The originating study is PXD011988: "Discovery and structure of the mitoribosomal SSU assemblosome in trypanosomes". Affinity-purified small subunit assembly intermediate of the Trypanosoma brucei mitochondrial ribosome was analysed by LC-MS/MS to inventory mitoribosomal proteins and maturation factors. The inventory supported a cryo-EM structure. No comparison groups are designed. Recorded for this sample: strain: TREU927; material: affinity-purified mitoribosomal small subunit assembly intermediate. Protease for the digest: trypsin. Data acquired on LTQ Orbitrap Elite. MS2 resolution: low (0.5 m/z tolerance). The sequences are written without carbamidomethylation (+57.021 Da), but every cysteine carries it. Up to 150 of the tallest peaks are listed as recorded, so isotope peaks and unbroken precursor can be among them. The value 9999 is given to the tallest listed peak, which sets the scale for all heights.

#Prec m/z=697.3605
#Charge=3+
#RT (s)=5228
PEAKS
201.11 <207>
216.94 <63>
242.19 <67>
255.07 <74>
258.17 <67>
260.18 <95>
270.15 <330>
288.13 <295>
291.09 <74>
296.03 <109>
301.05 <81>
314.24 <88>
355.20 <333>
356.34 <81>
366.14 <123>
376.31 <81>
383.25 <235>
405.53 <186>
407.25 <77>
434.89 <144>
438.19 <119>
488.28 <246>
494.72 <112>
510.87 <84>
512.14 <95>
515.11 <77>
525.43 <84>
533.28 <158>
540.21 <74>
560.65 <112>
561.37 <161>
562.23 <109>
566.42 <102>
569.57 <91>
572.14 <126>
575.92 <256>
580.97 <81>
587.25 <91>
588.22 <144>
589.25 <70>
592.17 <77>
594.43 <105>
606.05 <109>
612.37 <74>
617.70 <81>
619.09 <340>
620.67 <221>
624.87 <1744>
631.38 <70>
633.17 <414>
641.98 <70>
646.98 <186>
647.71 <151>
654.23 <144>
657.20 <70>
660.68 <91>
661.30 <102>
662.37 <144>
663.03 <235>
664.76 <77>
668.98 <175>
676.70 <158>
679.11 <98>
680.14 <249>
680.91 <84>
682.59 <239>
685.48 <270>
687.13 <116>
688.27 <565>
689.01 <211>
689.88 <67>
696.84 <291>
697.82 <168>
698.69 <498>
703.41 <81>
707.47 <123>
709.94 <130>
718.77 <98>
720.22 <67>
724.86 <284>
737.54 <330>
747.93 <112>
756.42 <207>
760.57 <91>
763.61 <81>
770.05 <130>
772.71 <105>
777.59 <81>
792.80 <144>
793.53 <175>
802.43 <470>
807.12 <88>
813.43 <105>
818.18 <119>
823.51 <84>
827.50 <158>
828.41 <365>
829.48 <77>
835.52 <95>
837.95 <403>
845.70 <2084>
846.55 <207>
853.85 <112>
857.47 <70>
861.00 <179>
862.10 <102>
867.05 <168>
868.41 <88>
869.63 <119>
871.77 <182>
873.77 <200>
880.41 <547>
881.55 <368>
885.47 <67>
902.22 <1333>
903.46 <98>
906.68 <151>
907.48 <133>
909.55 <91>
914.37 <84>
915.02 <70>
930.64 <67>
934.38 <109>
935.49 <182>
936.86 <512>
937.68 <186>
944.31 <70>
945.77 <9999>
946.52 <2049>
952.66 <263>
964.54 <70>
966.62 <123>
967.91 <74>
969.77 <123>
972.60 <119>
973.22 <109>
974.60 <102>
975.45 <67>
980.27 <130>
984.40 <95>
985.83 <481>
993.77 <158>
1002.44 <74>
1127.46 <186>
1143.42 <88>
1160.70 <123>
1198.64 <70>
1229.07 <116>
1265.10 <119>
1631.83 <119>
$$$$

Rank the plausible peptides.
SLSLSEALEWFAMDHLLK, 99%

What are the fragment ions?
945.77: y16 2+, 845.70: y14 2+, 902.22: y15 2+, 688.27: b7, 355.20: y3-H2O, 270.15: b3-H2O, 737.54: y12 2+, 288.13: b3, 488.28: b5, 383.25: b4-H2O, 201.11: b2, 756.42: y6, 356.34: y3-H2O 13C

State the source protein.
RNA editing 3' exouridylylase MP99 (Tb10.70.3850, Q38BP2), residues 236 to 253.

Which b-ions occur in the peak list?
b2, b3, b5 and b7.